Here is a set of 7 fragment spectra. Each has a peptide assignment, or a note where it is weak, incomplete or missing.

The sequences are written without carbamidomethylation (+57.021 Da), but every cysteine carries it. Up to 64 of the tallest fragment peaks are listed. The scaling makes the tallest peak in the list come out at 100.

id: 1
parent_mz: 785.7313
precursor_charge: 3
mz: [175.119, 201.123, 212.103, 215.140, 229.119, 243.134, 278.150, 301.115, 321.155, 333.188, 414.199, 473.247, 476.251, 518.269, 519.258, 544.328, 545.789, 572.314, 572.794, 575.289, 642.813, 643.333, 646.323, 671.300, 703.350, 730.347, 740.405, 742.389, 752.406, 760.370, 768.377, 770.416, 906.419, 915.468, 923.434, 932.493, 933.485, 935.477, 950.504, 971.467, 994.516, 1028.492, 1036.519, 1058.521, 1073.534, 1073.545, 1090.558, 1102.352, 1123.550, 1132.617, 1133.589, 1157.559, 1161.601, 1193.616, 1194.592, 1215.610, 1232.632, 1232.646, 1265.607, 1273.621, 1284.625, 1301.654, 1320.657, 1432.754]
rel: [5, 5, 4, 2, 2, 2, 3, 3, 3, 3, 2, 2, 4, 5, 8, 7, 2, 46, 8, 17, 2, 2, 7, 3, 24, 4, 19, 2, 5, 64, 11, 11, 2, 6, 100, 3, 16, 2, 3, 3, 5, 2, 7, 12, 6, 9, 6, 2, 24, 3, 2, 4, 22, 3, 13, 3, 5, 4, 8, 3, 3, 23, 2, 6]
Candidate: no peptide assigned

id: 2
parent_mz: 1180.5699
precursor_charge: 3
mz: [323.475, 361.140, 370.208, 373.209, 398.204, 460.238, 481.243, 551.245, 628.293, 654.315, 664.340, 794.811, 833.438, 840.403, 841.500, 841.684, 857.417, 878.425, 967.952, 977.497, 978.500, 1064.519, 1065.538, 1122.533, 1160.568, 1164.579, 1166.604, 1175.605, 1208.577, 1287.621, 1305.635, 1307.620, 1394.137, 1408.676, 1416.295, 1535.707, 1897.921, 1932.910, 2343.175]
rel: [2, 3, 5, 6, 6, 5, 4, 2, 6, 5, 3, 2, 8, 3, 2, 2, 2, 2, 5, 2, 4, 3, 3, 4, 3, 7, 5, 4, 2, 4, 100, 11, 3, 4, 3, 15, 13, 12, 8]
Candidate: no peptide assigned

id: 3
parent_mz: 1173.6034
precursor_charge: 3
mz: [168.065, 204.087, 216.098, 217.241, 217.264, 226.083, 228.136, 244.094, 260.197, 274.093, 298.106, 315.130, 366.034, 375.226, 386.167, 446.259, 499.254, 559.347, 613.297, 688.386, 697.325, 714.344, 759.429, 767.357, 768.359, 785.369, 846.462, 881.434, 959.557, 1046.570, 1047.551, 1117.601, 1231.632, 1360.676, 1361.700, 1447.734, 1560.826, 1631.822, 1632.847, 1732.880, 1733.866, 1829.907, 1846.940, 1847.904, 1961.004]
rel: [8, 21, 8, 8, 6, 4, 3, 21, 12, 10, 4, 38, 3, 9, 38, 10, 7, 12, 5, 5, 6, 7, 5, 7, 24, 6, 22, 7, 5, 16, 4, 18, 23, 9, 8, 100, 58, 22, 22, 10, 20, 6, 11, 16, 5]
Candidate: none found

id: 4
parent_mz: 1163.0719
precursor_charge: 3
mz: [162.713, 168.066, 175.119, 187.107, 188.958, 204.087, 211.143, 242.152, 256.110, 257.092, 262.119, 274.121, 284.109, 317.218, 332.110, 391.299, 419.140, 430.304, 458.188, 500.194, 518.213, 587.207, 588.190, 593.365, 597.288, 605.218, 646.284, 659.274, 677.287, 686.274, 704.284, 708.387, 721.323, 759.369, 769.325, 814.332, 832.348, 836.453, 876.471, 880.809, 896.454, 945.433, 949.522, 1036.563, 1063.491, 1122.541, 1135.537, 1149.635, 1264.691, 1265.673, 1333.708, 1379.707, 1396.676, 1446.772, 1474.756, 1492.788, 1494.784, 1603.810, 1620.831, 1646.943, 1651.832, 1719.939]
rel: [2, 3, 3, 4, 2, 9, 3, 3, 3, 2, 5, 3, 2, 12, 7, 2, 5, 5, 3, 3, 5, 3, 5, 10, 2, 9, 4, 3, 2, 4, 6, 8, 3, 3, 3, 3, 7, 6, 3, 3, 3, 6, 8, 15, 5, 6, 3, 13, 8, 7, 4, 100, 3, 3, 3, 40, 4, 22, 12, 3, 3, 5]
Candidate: unassigned

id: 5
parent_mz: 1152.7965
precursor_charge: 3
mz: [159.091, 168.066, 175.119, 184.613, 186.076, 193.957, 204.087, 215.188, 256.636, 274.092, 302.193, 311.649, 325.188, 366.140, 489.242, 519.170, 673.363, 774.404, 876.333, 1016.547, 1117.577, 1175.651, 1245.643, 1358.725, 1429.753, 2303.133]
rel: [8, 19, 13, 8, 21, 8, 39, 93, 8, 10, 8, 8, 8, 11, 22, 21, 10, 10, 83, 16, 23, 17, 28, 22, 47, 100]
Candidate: no reliable match

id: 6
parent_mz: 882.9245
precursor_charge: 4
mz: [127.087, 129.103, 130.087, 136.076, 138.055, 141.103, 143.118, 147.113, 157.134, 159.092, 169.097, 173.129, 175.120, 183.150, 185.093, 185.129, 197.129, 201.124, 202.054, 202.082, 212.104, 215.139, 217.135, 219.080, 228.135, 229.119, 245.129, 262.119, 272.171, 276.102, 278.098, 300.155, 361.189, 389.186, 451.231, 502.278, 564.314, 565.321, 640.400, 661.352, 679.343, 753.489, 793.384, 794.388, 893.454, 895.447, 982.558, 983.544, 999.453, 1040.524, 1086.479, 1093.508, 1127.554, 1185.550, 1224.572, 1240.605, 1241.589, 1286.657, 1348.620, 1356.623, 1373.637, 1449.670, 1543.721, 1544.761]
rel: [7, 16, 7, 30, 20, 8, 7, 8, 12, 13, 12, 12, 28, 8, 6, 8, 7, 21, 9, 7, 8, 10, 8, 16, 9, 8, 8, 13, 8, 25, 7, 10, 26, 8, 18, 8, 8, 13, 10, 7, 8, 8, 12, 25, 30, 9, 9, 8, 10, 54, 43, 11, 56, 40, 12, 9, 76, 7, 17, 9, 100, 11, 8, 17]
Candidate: no reliable match

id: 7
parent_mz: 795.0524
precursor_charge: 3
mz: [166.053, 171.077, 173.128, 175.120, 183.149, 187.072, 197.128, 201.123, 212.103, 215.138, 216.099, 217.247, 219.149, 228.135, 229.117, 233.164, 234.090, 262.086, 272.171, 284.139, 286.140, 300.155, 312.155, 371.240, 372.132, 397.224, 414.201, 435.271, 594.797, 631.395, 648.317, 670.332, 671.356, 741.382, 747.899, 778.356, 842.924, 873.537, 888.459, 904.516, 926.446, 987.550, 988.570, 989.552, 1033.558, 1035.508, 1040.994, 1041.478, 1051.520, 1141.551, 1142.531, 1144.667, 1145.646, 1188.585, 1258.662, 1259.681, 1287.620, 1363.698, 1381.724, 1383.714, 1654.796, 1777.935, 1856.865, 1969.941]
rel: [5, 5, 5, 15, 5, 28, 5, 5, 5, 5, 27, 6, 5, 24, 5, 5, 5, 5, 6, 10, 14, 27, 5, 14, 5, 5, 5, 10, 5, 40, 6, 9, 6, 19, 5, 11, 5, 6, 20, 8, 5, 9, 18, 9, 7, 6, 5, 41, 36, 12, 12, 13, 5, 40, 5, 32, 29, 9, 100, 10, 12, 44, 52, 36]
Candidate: GEVQISNGYFVHYFAPSDVPR with an M+1 precursor - high
Modifications: none; Cleavages seen: 11 of 20; Order not shown by the fragments: G1-E2, I5-N7, G8-V11, A15-D18
Annotation: 175.120 -> y1 | 187.072 -> b2 | 272.171 -> y2 | 286.140 -> b3 | 312.155 -> int DVP | 371.240 -> y3 | 414.201 -> b4 | 594.797 -> y10 2+ | 741.382 -> y7 | 888.459 -> y8 | 1051.520 -> y9 | 1188.585 -> y10 | 1654.796 -> y14

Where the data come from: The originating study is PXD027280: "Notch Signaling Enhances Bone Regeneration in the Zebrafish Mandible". Origin (species): Danio rerio. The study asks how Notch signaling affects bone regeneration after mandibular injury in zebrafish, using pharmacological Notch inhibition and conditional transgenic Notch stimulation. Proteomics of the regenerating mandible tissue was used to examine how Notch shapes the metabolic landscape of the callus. Homogenized mandible tissue protein (200 µg) digested by FASP with LysC and trypsin, C18 desalted; nanoUPLC 180 min reversed-phase gradient on Q Exactive HF, positive ESI, Top15 data-dependent HCD. Digestion: trypsin. Analysis was carried out on Q Exactive HF. These are deconvoluted peaks, so an ion of higher charge, the precursor included, can appear at its 1+ m/z.